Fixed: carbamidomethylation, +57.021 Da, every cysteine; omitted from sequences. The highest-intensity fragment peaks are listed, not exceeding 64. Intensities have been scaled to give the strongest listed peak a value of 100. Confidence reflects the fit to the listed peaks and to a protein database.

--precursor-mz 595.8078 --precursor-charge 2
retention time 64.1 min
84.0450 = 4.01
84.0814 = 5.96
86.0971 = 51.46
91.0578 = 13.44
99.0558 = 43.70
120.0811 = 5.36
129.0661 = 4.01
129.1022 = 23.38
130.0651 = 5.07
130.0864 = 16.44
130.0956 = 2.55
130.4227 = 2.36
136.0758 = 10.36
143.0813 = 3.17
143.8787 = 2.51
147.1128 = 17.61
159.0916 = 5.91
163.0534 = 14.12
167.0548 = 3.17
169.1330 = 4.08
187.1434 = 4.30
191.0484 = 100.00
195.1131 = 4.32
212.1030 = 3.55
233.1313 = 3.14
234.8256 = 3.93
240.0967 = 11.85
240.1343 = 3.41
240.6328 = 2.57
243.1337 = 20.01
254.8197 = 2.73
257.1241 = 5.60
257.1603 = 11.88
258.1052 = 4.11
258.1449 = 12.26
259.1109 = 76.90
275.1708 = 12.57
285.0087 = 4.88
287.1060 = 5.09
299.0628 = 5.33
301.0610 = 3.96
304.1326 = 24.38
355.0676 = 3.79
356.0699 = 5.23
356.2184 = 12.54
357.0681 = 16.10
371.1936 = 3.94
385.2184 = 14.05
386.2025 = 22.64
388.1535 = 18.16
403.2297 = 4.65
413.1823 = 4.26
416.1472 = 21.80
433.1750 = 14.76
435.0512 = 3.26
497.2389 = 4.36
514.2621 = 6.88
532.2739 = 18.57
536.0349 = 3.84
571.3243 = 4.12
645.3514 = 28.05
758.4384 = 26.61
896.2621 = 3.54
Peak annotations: y1 +K 147.1128, y2 +Q 275.1708, y3 +Q 403.2297, y4 +E 532.2739, y5 +L 645.3514, y6 +I 758.4384, b1 +(+43.01)-M(+15.99) 191.0484, b2 +L 304.1326, b3 +E 433.1750, y1-H2O 129.1022, y1-NH3 130.0864, y2-H2O 257.1603, y2-NH3 258.1449, y3-H2O 385.2184, y3-NH3 386.2025, y4-H2O 514.2621, b2-CH4SO 240.1343, a1 163.0534, int(LE) 243.1337, int(QQ) 257.1241, int(LEI) 356.2184, int(LEQ) 371.1936, immonium E-H2O 84.0450, immonium K-NH3 84.0814, immonium L/I 86.0971
Proposed peptides: {"(+43.01)-M(+15.99)LEILEQQK": 0.99}
Chemical formula: C50H87N13O18S
Monoisotopic mass: 1189.6013 Da
Error: -0.2 ppm
Explained intensity: 59%

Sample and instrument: Sample from Homo sapiens. Recorded for this sample: material: lung tissue; clinical group: lung squamous cell carcinoma tumor; method: label-free LC-MS/MS, Q Exactive, basic reversed-phase fractionation; fraction: bRPLC fraction 07. Protease for the digest: trypsin. Peptides were fragmented with HCD.